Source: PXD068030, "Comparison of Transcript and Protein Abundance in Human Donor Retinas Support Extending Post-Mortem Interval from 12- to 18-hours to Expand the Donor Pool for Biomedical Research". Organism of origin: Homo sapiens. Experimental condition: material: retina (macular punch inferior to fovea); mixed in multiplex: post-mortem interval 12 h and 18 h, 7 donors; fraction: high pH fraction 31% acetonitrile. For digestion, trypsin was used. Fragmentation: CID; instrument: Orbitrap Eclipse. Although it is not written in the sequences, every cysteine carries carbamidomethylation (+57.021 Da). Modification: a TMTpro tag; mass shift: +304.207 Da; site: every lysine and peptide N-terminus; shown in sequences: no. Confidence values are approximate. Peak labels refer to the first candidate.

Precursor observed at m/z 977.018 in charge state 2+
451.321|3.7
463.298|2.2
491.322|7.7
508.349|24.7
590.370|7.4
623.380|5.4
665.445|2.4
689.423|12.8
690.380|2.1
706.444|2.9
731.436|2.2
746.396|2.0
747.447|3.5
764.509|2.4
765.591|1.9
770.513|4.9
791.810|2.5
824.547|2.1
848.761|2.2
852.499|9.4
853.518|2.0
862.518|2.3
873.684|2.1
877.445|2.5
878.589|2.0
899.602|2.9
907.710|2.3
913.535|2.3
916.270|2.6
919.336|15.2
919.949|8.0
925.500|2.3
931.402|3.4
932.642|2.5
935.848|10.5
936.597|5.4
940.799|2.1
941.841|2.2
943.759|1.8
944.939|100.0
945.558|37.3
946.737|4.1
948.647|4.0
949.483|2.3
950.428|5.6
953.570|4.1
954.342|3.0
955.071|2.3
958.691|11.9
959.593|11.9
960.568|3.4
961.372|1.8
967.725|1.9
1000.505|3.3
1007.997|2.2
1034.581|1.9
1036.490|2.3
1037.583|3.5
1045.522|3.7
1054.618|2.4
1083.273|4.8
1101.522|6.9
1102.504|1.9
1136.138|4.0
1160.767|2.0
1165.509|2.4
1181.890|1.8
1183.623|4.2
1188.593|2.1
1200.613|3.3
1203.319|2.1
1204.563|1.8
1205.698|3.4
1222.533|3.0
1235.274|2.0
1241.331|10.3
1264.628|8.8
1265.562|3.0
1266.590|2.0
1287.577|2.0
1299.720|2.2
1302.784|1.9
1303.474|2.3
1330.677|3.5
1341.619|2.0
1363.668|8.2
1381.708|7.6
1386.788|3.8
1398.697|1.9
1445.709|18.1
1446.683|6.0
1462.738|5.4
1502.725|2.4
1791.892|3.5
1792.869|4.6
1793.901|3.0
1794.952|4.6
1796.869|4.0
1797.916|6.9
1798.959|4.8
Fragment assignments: y1 (451.321); y2 (508.349); y3 (623.380); y6 (1000.505); y7 (1101.522); y8 (1264.628); y9 (1363.668); y10 (1462.738); b2 (590.370); b3 (689.423); b4 (852.499); b5 (953.570); b6 (1054.618); b7 (1183.623); b8 (1330.677); b9 (1445.709); b10 (1502.725); y2-NH3 (491.322); y8-CH4SO (1200.613); b9-CH4SO (1381.708); a1 (463.298)
Proposed sequence: WVVYTTEM(+15.99)N(+0.98)GK, 0.99
Molecular formula: C76[13C]14H139N15[15N]4O26S | Theoretical neutral mass: 1952.0210 Da | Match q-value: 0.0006 | From protein: NADH dehydrogenase [ubiquinone] 1 alpha subcomplex subunit 12 (NDUFA12, Q9UI09) | Organism: Homo sapiens